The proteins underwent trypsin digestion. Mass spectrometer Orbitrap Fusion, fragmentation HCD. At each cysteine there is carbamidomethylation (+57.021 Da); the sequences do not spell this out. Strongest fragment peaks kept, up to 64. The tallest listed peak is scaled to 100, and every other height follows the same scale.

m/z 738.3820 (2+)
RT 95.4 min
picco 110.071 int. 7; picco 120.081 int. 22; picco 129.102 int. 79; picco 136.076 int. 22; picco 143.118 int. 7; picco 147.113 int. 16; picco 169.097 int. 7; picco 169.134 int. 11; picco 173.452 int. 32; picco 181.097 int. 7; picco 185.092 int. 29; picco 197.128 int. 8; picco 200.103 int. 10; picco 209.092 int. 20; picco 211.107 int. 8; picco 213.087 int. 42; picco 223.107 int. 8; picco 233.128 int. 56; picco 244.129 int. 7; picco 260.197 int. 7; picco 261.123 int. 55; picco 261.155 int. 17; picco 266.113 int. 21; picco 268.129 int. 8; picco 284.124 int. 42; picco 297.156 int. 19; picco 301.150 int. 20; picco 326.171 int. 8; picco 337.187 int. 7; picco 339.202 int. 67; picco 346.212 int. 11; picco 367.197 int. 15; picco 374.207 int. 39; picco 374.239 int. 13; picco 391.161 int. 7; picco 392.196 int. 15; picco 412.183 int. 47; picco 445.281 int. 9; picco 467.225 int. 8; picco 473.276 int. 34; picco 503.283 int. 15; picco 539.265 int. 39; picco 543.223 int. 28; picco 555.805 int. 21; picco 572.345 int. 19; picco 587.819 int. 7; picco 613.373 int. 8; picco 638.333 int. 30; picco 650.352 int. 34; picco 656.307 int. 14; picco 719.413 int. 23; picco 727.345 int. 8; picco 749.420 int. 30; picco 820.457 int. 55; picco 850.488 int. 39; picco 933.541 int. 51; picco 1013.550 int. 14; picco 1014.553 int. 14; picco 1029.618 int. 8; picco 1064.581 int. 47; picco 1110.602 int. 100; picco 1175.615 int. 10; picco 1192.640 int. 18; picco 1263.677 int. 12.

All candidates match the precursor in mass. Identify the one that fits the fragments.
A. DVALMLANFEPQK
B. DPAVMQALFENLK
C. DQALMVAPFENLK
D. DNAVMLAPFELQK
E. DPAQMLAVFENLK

E; DPAQMLAVFENLK.

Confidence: 99%
Labelled peaks: 120.081 = imm(F) | 129.102 = y1-H2O | 147.113 = y1 | 185.092 = a2 | 213.087 = b2 | 260.197 = y2 | 266.113 = b3-H2O | 284.124 = b3 | 297.156 = internal-PAQ | 374.239 = y3 | 391.161 = internal-FEN | 412.183 = b4 | 503.283 = y4 | 543.223 = b5 | 587.819 = y10-H2O 2+ | 650.352 = y5 | 656.307 = b6 | 727.345 = b7 | 749.420 = y6 | 820.457 = y7 | 933.541 = y8 | 1064.581 = y9 | 1175.615 = y10-NH3 | 1192.640 = y10 | 1263.677 = y11